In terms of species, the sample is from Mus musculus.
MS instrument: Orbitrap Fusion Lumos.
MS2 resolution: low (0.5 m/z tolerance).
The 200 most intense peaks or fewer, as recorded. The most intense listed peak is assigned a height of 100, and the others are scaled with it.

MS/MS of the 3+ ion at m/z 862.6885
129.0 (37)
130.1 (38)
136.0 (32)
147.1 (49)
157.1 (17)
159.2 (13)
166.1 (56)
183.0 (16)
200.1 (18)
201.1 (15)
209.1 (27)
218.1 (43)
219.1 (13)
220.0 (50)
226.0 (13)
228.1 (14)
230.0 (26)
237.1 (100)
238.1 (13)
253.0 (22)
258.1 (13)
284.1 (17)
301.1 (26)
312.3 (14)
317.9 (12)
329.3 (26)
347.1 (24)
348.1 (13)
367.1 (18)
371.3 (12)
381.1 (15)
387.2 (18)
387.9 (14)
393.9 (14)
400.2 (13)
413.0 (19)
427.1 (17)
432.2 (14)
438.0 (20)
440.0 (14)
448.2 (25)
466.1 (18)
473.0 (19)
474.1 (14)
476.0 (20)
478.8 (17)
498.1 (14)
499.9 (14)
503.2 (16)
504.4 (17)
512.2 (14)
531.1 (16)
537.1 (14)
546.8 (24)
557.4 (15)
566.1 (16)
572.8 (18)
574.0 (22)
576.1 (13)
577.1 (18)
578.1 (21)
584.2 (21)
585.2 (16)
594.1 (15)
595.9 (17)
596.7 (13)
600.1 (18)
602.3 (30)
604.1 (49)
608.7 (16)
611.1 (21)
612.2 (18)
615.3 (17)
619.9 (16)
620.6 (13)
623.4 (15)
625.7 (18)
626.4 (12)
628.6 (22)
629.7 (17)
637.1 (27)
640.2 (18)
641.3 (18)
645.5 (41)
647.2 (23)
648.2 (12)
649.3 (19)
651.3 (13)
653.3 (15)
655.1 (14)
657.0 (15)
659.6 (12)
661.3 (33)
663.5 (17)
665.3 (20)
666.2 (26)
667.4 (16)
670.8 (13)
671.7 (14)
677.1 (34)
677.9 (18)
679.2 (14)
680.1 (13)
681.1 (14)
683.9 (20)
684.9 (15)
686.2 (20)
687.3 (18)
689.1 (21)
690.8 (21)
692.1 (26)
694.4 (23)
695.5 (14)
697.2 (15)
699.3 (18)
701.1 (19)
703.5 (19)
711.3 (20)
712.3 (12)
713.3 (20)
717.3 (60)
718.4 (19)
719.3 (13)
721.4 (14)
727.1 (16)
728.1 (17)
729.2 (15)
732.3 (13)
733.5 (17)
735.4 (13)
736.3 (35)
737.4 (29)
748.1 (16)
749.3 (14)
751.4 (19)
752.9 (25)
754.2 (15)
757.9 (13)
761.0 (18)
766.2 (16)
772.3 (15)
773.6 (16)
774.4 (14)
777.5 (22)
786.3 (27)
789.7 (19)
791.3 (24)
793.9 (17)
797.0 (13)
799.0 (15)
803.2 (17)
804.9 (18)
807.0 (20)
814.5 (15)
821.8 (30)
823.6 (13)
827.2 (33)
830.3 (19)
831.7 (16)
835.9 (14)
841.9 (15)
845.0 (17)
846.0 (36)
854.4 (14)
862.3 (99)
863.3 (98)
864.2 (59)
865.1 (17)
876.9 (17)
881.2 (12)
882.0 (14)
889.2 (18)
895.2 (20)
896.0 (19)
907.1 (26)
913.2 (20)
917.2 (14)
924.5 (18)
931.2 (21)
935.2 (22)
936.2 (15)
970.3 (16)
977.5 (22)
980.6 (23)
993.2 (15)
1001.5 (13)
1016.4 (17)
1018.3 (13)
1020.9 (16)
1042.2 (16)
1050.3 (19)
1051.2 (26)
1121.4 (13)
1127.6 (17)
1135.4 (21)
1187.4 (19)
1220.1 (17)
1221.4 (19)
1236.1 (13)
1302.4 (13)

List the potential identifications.
VHNDAQNFDY(+79.97)DHDAFLGAEEAK, probability 99%

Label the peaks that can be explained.
129.0	y1-H2O
130.1	y1-NH3
147.1	y1
209.1	a2
218.1	y2
237.1	b2
347.1	y3
466.1	b4
537.1	b5
604.1	y6
665.3	b6
717.3	y7
718.4	y7 iso1

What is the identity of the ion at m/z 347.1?
At m/z 347.1 the ion is y3, which denotes the last 3 residues (EAK), charge 1+.

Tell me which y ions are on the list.
y1, y2, y3, y6 and y7.

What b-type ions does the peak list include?
b2, b4, b5 and b6.

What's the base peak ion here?
m/z 237.1 represents b2, namely the first 2 residues (VH), charge 1+.